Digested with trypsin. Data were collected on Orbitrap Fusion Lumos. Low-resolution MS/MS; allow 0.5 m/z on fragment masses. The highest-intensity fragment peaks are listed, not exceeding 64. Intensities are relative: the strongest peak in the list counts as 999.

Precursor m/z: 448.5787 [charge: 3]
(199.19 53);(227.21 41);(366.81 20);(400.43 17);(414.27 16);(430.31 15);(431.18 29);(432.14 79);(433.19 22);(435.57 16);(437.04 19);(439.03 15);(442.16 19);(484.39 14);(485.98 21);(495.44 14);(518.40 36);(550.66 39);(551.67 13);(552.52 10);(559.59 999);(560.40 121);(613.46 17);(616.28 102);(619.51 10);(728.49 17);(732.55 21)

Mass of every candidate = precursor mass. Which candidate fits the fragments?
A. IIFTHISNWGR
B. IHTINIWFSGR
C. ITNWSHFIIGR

Which one? A, IIFTHISNWGR.

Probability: 99%
Labelled peaks:
559.59: y9²⁺
616.28: y10²⁺
199.19: a2
227.21: b2
732.55: y6
485.98: y8²⁺
366.81: y6²⁺